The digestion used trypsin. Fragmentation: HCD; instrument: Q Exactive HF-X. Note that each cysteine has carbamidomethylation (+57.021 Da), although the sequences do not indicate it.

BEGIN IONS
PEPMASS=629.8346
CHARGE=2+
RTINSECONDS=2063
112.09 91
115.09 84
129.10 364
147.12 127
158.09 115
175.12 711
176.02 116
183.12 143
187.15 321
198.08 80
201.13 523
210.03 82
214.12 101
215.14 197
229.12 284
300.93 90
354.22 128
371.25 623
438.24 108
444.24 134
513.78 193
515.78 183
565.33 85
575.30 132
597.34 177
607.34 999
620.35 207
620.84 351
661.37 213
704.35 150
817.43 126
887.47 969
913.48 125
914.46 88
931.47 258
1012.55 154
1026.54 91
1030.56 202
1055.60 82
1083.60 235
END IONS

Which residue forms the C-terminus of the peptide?
Lysine (K)

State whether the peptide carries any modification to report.
Negative.

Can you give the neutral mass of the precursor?
1257.655 Da, found by subtracting 1.00728 from the m/z and multiplying the difference by 2.

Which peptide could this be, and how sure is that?
EVVNLEHYQK (prob. 0.99)

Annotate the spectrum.
a2 (201.13); y1-H2O (129.10); b2 (229.12); y7 (931.47); y8 (1030.56); y8++ (515.78); y8-H2O (1012.55); y5 (704.35); y4 (575.30); y1 (147.12); y6 (817.43); y3 (438.24); y7-NH3 (914.46)